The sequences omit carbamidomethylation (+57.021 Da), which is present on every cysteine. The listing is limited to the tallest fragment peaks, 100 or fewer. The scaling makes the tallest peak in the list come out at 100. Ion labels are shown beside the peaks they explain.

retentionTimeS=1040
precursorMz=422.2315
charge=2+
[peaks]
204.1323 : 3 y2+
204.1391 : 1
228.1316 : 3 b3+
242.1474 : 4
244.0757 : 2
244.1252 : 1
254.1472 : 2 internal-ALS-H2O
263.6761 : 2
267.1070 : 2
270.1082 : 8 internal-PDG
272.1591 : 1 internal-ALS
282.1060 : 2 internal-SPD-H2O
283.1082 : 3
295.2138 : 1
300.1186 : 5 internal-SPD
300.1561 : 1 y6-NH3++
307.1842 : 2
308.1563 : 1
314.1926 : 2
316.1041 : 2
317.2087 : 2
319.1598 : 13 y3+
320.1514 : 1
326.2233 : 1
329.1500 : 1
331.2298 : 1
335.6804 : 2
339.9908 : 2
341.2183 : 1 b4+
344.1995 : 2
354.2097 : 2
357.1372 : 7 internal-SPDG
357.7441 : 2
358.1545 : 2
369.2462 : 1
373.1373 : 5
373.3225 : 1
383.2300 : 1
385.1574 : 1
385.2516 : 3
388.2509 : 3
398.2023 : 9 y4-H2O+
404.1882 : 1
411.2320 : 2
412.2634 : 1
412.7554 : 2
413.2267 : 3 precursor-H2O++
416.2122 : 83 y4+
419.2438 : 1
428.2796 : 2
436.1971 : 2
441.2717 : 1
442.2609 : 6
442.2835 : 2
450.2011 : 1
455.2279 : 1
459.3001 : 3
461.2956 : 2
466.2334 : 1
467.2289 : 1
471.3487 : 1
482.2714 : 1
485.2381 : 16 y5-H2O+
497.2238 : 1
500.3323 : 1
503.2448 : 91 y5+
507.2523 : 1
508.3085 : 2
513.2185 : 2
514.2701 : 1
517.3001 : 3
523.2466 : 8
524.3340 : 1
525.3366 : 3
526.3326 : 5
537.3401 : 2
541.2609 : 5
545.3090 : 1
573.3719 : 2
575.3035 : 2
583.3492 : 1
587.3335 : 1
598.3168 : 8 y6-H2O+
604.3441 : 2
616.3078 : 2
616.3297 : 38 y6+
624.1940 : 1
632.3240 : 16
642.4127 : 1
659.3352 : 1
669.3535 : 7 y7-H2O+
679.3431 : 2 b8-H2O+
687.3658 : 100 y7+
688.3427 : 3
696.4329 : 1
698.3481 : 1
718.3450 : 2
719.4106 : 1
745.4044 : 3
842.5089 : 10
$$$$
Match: GVALSPDGK
Est. probability: 99%
Other contenders: nothing close
Calculated monoisotopic mass: 842.4498 Da | Error: -1.6 ppm | Protein: Xaa-pro dipeptidyl-peptidase (CCNA_02237, A0A0H3CBJ5) | Position in protein: 42-50 | Neutral mass: 842.448 Da | Stretches of unproven order: G1-V2, G8-K9

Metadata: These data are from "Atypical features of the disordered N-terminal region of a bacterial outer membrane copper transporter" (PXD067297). Species sampled: Caulobacter vibrioides NA1000. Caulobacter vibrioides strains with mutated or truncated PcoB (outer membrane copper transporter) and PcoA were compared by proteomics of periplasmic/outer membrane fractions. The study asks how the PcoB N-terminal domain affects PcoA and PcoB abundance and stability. Recorded for this sample: strain: NA1000; medium: PYE. Protein cleavage by trypsin. The experiment used timsTOF Pro as its mass spectrometer.